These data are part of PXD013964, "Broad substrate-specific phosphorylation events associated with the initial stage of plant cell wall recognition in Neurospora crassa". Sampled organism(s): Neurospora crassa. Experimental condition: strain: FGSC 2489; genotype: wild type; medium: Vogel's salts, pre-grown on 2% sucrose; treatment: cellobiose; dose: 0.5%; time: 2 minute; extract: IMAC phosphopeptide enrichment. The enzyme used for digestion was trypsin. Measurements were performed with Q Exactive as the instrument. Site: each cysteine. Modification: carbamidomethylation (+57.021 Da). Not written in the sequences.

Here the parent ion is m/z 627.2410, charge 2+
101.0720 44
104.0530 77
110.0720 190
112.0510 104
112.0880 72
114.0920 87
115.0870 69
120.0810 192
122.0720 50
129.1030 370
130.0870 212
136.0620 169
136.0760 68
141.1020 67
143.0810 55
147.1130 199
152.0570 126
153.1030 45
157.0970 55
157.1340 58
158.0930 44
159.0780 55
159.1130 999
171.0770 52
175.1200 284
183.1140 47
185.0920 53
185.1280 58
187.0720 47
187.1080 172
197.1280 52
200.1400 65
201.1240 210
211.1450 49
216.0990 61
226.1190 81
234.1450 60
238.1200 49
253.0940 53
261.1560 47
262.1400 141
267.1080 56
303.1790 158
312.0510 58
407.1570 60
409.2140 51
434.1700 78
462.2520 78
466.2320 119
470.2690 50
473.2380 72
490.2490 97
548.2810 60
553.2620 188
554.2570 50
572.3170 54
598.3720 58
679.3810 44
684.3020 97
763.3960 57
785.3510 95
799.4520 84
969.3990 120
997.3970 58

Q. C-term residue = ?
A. Lysine (K).

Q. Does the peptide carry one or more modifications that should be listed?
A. Yep: phosphorylation on S3.

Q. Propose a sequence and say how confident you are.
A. {"SVS(ph)DTMSGFDK": 0.95}

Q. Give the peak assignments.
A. immonium M 104.05; immonium F 120.08; y(1)-H2O 129.10; y(1)-NH3 130.09; y(1) 147.11; a(2) 159.11; b(2) 187.11; y(2) 262.14; internal SGFD 407.16; y(4) 466.23; y(5) 553.26; y(6) 684.30; y(7) 785.35; y(9)-H3PO4 969.40

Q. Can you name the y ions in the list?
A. y1, y2, y4, y5, y6 and y7.

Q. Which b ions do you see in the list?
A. b2.